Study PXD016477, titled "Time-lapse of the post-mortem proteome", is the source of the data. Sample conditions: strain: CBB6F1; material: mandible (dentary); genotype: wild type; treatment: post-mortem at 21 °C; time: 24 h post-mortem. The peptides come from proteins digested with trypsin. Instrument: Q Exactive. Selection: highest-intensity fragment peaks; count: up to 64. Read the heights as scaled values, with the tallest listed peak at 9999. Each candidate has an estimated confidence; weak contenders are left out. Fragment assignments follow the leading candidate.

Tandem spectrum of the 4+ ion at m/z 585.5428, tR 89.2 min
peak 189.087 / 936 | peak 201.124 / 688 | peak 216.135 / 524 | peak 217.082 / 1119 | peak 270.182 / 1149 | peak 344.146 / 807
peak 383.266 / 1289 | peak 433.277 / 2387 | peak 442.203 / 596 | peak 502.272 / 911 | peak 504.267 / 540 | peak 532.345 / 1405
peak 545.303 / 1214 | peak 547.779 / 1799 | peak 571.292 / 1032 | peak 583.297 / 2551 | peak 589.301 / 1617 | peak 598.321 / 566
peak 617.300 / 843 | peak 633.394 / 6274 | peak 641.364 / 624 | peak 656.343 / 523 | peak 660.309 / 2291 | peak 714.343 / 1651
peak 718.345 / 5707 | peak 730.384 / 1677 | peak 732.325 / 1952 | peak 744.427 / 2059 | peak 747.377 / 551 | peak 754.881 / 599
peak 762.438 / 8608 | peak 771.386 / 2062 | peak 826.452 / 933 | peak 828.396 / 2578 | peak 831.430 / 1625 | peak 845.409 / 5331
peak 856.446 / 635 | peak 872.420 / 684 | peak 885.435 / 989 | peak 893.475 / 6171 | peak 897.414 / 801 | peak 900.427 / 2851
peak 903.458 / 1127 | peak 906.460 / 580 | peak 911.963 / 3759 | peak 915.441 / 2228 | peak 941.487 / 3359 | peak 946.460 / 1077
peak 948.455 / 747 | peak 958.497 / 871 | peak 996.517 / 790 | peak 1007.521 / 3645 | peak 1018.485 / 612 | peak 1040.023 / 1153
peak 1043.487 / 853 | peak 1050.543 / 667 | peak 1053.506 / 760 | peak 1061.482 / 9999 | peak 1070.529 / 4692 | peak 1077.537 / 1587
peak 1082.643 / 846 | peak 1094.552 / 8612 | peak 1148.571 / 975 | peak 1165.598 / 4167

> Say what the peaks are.
1061.48: b9+, 1094.55: y10+, 762.44: y7+, 633.39: y6+, 893.48: y8+, 718.35: b6+, 1165.60: y11+, 1007.52: y9+, 583.30: y11++, 433.28: y4+, 744.43: y7-H2O+, 547.78: y10++, 831.43: b7+, 589.30: b5+, 532.35: y5+, 217.08: b2+, 946.46: b8+, 571.29: b5-H2O+, 1148.57: y11-NH3+, 189.09: a2+, 502.27: int. ELKM, 344.15: int. IDD, 201.12: y2-NH3+, 504.27: y9++, 216.14: int. SK

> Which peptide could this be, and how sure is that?
SELKMEIDDLASNMETVSKAK [0.99]

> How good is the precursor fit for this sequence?
The error is +1.1 ppm relative to the theoretical m/z of 585.5422.

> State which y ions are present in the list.
y4, y5, y6, y7, y8, y9, y10 and y11.

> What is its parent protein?
Myosin-4 (Myh4, Q5SX39), residues 1226 to 1246.